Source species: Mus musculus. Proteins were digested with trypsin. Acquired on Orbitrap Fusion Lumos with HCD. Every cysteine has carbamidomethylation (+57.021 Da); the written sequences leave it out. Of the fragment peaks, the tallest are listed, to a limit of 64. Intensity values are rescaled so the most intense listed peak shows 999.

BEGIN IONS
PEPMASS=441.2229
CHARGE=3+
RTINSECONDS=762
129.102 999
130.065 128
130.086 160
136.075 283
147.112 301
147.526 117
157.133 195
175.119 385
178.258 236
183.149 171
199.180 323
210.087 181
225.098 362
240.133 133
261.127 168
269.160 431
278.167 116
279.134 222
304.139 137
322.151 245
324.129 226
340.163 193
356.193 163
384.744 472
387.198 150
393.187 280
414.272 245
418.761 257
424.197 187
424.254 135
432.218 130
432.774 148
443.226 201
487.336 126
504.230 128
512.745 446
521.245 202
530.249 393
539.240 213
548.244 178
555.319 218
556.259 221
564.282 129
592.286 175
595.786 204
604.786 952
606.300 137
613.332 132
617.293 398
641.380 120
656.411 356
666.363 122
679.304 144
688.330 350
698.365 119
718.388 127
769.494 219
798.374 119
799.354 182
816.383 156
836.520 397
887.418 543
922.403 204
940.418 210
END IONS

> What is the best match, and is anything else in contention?
  IPSHAQASSSSHI (firm, 99%)

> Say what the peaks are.
183.149 a_2+
269.160 y_2+
304.139 int(PSH-H2O)
322.151 int(PSH)
356.193 y_3+
393.187 int(PSHA)
424.197 int(SHAQ)
443.226 y_4+
504.230 y_10-NH3++
512.745 y_10++
521.245 int(PSHAQ)
530.249 y_5+
556.259 y_11++
592.286 int(PSHAQA)
595.786 b_12++
604.786 y_12++
617.293 y_6+
688.330 y_7+
798.374 y_8-H2O+
799.354 y_8-NH3+
816.383 y_8+
887.418 y_9+

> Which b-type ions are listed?
b12.

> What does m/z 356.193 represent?
Peak at m/z 356.193, assigned y_3+: the last 3 residues (SHI), charge 1+.

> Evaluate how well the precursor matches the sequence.
Referenced to the computed m/z of 441.2214, the error is +3.5 ppm.